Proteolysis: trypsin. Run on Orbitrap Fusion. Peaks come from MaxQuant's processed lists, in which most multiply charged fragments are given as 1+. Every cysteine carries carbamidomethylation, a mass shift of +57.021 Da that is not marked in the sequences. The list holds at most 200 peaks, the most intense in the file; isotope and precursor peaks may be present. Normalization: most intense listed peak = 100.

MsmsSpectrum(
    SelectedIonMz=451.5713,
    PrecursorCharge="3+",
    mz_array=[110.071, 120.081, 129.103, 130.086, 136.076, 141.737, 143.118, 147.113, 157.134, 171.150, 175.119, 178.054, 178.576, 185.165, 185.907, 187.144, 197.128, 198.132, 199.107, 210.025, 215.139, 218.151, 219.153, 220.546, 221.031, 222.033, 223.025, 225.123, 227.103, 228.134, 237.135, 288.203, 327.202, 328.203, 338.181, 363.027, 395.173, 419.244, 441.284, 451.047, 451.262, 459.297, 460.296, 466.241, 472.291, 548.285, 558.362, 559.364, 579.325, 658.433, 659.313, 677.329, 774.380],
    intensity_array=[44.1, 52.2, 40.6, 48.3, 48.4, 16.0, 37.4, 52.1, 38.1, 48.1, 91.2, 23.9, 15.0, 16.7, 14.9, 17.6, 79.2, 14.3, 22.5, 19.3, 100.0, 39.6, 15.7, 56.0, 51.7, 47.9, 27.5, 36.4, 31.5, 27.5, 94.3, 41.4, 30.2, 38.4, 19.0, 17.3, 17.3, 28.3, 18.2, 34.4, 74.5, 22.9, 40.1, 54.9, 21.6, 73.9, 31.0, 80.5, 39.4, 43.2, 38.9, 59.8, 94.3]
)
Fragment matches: y1 = 175.119 | y2 = 288.203 | y3 = 419.244 | y4 = 548.285 | y5 = 677.329 | y6 = 774.380 | b2 = 237.135 | b3 = 338.181 | b4 = 466.241 | b5 = 579.325 | y5-18 = 659.313 | imm H = 110.071
Peptide: VHTQLPEEMIR (prob. 99%)
Mods: none | Chemical formula: C58H97N17O18S | Intensity explained: 31% | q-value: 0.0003 | Neutral mass: 1351.692 Da